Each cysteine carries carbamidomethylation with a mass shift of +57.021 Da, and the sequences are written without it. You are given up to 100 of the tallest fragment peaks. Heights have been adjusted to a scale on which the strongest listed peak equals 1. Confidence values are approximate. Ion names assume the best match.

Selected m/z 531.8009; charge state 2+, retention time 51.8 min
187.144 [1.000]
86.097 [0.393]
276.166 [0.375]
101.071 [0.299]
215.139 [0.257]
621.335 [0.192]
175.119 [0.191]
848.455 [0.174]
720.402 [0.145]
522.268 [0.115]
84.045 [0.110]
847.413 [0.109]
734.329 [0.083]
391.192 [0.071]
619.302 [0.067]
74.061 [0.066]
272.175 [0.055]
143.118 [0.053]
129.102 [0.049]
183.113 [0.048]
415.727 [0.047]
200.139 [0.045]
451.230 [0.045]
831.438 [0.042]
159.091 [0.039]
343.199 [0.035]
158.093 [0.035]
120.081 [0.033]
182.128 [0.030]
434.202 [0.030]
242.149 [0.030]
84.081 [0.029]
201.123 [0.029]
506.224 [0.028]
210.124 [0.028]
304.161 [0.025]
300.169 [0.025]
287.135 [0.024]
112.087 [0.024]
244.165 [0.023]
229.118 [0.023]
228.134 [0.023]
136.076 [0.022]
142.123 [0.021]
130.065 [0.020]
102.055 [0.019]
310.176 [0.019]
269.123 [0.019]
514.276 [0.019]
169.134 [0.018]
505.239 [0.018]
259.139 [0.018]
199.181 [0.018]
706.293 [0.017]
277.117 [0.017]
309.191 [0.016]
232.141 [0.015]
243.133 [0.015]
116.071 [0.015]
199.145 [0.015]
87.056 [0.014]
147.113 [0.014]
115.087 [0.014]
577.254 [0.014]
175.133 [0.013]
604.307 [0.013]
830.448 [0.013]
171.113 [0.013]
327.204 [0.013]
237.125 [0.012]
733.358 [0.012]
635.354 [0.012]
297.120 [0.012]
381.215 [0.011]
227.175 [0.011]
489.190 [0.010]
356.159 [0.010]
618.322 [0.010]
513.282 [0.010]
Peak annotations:
| m/z | ion |
|---|---|
| 74.061 | a1 |
| 84.045 | Imm-E-H2O |
| 86.097 | Imm-L/I |
| 101.071 | Imm-Q |
| 102.055 | Imm-E |
| 112.087 | Imm-R-NH3 |
| 120.081 | Imm-F |
| 143.118 | int(VA-CO) |
| 158.093 | y1-NH3 |
| 171.113 | int(VA) |
| 175.119 | y1 |
| 187.144 | a2 |
| 199.145 | int(VV) |
| 200.139 | int(QV-CO) |
| 215.139 | b2 |
| 228.134 | int(QV) |
| 242.149 | int(LQ) |
| 277.117 | int(FE) |
| 287.135 | y2-NH3 |
| 304.161 | y2 |
| 327.204 | int(QVV) |
| 343.199 | b3 |
| 415.727 | y7-H2O 2+ |
| 434.202 | y3-NH3 |
| 451.230 | y3 |
| 505.239 | y4-NH3 |
| 522.268 | y4 |
| 604.307 | y5-NH3 |
| 621.335 | y5 |
| 720.402 | y6 |
| 830.448 | y7-H2O |
| 831.438 | y7-NH3 |
| 848.455 | y7 |
First choice: TLQVVAFER (very strong, 99%)
Mods: none; Intensity explained: 70%; Cleavages seen: 7 of 8; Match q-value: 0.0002; Observed mass: 1061.587 Da; Stretches of unproven order: T1-L2

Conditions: Digestion of the proteins employed trypsin. Mass spectrometer: Q Exactive. Fragmentation method: HCD.